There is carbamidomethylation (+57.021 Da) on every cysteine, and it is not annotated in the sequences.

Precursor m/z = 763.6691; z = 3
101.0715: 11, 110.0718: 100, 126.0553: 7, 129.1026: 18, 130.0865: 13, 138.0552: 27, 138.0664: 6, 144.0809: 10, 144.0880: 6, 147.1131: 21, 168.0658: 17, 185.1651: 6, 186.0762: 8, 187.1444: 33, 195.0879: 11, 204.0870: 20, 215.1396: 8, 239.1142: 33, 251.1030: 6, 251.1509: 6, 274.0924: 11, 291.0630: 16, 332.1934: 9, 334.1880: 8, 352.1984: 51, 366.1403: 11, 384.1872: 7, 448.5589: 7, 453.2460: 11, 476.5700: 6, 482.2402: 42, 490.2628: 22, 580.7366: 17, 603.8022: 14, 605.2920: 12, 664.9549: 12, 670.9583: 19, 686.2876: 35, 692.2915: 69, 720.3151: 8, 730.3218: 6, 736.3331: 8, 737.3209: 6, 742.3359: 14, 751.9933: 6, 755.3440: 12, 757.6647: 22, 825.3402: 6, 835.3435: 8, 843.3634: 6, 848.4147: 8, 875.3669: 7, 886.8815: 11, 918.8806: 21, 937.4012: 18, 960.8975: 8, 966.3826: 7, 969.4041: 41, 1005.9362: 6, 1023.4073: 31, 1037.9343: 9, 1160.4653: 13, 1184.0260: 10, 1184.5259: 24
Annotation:
ion	m/z
immonium H	110.0718
y20(3+)	692.2915
b3	352.1984
y19(2+)	969.4041
internal-HT	239.1142
a2	187.1444
y10	1023.4073
prec-18(3+)	757.6647
y5	490.2628
y1	147.1131
y18(2+)	918.8806
y19-64(2+)	937.4012
y1-18	129.1026
y11(2+)	580.7366
prec-64(3+)	742.3359
y11	1160.4653
y1-17	130.0865
y6	605.2920
y18-64(2+)	886.8815
internal-HG	195.0879
b4	453.2460
immonium Q	101.0715
y20(2+)	1037.9343
y3	332.1934
y19-17(2+)	960.8975
b2	215.1396
y7	720.3151
y8	835.3435
b3-18	334.1880
y9	966.3826
y17(2+)	875.3669
y17-64(2+)	843.3634
y20-64(2+)	1005.9362
internal-LH	251.1509
Possible identities:
1. TLHTSTAM(ox)AAQHGMDDDGTGQK: 99%
Modifications: oxidation on M8 | Elemental formula: C90H145N29O37S2 | Error: +2.5 ppm | Intensity explained: 64% | Protein match: Gelsolin (GSN, P06396) | Location: 426-447 | Taxon: Homo sapiens | Order taken from the database: T1-L2, T6-Q11, G18-T19, G20-Q21

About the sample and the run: The analysed material came from Homo sapiens. Recorded for this sample: material: blood plasma. MS2 fragmentation method: HCD.